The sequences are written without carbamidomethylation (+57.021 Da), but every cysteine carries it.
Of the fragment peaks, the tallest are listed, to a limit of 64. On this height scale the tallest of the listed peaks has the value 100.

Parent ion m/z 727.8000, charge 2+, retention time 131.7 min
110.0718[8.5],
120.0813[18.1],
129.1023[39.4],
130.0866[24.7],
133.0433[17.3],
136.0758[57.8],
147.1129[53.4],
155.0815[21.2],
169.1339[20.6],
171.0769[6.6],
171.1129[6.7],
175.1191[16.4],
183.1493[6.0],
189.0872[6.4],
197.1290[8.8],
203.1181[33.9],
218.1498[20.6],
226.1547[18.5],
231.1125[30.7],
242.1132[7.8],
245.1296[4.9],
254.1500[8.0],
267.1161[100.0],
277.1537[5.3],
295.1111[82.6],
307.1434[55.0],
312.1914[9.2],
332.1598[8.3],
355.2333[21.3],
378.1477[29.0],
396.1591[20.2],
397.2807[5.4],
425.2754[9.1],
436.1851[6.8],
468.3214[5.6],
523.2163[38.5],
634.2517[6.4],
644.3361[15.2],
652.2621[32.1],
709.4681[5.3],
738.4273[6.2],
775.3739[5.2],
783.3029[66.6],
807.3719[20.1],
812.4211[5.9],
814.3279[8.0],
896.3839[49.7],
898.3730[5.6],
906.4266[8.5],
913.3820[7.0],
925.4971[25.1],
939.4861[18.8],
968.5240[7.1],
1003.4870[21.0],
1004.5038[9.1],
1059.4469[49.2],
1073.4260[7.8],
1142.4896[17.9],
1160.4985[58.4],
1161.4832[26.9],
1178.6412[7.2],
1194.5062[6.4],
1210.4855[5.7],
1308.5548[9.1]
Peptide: M(+15.99)FTYLMESECK [90%]
Calculated mass: 1453.5928 Da
Intensity explained: 65%
Cleavages seen: 9 of 10
Source protein: Ubiquitin carboxyl-terminal hydrolase 34 (USP34, Q70CQ2)
Position in protein: 1943-1953
Residues the ladder does not order: M1-F2
Peaks accounted for:
m/z 267.12: a(2)
m/z 295.11: b(2)
m/z 783.30: y(6)
m/z 1160.50: y(9)
m/z 136.08: imm. Y
m/z 307.14: y(2)
m/z 147.11: y(1)
m/z 896.38: y(7)
m/z 1059.45: y(8)
m/z 129.10: y(1)-H2O
m/z 523.22: y(4)
m/z 652.26: y(5)
m/z 231.11: b(2)-CH4SO
m/z 378.15: b(3)-H2O
m/z 130.09: y(1)-NH3
m/z 396.16: b(3)
m/z 120.08: imm. F
m/z 1142.49: y(9)-H2O
m/z 133.04: imm. C(cam)
m/z 332.16: b(3)-CH4SO
m/z 436.19: y(3)
m/z 634.25: y(5)-H2O
m/z 277.15: int(YL)
m/z 245.13: int(LM)

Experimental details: organism=Homo sapiens. Sample conditions: strain: HEK293T; material: cells; method: Q Exactive, data-dependent MS/MS. The proteins had been digested by trypsin. MS2 fragmentation method: HCD.